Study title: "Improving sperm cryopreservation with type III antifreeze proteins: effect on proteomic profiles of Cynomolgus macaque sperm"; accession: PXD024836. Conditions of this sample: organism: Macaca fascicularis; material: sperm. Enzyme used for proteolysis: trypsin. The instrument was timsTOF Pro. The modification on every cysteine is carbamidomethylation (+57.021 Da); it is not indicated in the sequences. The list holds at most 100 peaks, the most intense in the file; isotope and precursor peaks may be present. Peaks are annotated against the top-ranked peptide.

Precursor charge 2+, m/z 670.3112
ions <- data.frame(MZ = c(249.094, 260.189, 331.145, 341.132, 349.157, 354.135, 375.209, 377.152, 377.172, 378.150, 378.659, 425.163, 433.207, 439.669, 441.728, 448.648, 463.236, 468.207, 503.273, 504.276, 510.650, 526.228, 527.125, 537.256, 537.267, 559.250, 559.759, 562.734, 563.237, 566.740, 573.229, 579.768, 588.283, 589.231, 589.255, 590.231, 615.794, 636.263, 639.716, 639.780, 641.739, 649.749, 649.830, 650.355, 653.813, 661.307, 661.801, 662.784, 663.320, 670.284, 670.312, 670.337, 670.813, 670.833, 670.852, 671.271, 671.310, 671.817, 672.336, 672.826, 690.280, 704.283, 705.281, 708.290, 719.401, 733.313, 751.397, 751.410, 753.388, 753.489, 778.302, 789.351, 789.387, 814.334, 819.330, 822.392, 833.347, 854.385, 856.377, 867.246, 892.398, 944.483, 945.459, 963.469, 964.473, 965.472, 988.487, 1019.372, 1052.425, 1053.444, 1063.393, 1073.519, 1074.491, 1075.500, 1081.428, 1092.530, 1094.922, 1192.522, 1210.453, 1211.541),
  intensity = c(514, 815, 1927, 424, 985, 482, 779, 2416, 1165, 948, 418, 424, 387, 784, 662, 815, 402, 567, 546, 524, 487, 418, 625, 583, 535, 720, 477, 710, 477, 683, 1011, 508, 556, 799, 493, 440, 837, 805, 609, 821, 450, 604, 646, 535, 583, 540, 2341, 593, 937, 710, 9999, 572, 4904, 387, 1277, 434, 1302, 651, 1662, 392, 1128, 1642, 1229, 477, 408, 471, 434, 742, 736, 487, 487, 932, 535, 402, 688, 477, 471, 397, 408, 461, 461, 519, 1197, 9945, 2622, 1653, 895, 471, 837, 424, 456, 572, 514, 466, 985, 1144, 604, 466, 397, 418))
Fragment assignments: [(503.273, "y4"), (650.355, "y5 +F"), (751.397, "y6 +T"), (963.469, "y8 +PD"), (249.094, "b2 +[-17.0265]-QH"), (377.152, "b3 +Q"), (589.231, "b5 +PD"), (690.280, "b6 +T"), (945.459, "y8-H2O"), (1073.519, "y9-H2O"), (1074.491, "y9-NH3"), (537.267, "y9-H2O(2+)"), (1211.541, "y10-NH3"), (819.330, "b7-H2O"), (1063.393, "b9-NH3"), (349.157, "a3"), (661.307, "precursor-H2O(2+)"), (661.801, "precursor-NH3(2+)"), (670.312, "precursor(2+)"), (589.255, "int. PDTFQ"), (704.283, "int. PDTFQD"), (590.231, "b5 isotope"), (670.813, "precursor(2+) isotope"), (705.281, "int. PDTFQD isotope"), (964.473, "y8 isotope"), (965.472, "y8 2nd isotope"), (1075.500, "y9-NH3 isotope")]
First choice: [-17.0265]-QHQPDTFQDLK (prob. 0.99)
Modified residues: cyclisation to pyroglutamate on the N-terminus | Formula: C59H86N16O20 | Cleavages seen: 5 of 10 | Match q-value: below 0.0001 | Precursor neutral mass: 1338.608 Da